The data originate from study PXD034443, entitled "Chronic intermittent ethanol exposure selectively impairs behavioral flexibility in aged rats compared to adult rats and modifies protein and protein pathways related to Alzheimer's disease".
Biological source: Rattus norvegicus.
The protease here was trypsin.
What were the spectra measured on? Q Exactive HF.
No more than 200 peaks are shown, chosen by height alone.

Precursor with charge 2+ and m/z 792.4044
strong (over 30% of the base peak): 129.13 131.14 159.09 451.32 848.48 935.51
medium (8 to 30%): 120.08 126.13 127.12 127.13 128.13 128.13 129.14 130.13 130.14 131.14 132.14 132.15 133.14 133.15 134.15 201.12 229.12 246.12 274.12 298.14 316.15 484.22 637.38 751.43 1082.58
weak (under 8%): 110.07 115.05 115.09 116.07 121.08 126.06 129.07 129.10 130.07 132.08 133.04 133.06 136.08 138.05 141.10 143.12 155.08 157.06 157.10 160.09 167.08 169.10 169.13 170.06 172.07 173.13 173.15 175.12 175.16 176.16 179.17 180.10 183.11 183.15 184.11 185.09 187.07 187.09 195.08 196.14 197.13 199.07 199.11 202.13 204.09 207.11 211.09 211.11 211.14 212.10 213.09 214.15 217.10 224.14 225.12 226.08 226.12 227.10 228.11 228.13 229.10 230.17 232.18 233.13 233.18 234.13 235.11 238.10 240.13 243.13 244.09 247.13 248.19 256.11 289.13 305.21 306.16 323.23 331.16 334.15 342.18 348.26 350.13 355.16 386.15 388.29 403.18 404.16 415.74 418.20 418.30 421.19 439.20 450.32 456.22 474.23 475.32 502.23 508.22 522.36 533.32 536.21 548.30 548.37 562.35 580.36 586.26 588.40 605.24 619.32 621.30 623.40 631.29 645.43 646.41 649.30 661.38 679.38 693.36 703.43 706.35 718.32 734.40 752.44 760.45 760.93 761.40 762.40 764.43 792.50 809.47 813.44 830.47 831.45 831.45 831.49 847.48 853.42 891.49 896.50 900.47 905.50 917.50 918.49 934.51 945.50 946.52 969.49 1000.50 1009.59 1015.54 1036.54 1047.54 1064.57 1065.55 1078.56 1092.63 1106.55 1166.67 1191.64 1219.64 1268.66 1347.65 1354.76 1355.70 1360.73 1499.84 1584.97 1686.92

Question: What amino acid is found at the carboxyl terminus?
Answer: K, lysine.

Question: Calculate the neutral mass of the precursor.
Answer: Taking the proton mass 1.00728 off the m/z and then multiplying by 2 gives 1582.794 Da.

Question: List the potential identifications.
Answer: DISWFSPNGEK(tmtpro)
Probability: 99%

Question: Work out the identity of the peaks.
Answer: 451.32: y1; 580.36: y2; 637.38: y3; 751.43: y4; 848.48: y5; 935.51: y6; 1082.58: y7; 1268.66: y8; 1355.70: y9; 229.12: b2; 316.15: b3; 502.23: b4; 649.30: b5; 562.35: y2-H2O; 734.40: y4-NH3; 830.47: y5-H2O; 831.45: y5-NH3; 415.74: y5-H2O 2+; 917.50: y6-H2O; 918.49: y6-NH3; 1064.57: y7-H2O; 1065.55: y7-NH3; 211.11: b2-H2O; 298.14: b3-H2O; 484.22: b4-H2O; 631.29: b5-H2O; 718.32: b6-H2O; 201.12: a2; 474.23: a4; 621.30: a5; 157.10: int(SP-CO); 167.08: int(SP-H2O); 172.07: int(NG); 184.11: int(PN-CO); 185.09: int(SP); 187.07: int(GE); 207.11: int(FS-CO); 212.10: int(PN); 217.10: int(FS-H2O); 235.11: int(FS); 246.12: int(SW-CO); 256.11: int(SW-H2O); 274.12: int(SW); 306.16: int(WF-CO); 334.15: int(WF); 403.18: int(SWF-H2O); 421.19: int(SWF); 508.22: int(SWFS); 120.08: F immonium; 159.09: W immonium; 305.21: whole tag; 126.13: reporter; 127.12: reporter; 127.13: reporter; 128.13: reporter; 128.13: reporter; 129.13: reporter; 129.14: reporter; 130.13: reporter; 130.14: reporter; 131.14: reporter; 131.14: reporter; 132.14: reporter; 132.15: reporter; 133.14: reporter; 133.15: reporter; 134.15: reporter; 121.08: F immonium M+1; 160.09: W immonium M+1; 202.13: a2 M+1; 247.13: int(SW-CO) M+1